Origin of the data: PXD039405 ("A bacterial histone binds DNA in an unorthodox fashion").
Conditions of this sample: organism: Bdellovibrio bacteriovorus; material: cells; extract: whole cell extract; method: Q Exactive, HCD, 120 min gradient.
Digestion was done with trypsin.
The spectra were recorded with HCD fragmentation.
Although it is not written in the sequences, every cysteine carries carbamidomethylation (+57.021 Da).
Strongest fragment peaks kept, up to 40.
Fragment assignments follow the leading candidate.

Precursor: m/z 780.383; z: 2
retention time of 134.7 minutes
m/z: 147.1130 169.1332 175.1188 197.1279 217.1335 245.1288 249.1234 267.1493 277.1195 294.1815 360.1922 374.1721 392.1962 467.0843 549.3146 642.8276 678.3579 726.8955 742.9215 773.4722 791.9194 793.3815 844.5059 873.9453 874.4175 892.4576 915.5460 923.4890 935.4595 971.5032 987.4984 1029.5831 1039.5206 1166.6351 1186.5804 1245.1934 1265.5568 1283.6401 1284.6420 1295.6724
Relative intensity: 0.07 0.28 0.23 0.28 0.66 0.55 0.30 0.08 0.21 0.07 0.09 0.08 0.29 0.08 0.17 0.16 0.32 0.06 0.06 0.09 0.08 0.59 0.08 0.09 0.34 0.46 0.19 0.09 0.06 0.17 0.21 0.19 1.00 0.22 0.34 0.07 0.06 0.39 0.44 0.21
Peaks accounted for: 175.12 (y1) | 217.13 (int(PF-CO)) | 245.13 (int(PF)) | 249.12 (a2) | 277.12 (b2) | 374.17 (b3) | 392.20 (int(PFF)) | 549.31 (y4) | 678.36 (y5) | 793.38 (y6) | 892.46 (y7) | 1039.52 (y8) | 1186.58 (y9) | 1283.64 (y10) | 1284.64 (y10 isotope)
ID: FEPFFVDELNFR
Assignment confidence: 99%
Elemental formula: C76H102N16O20; Calculated mass: 1558.7456 Da; Intensity explained: 64%; Observed mass: 1558.751 Da; Order not fixed by the main ion series: F1-E2, L9-F11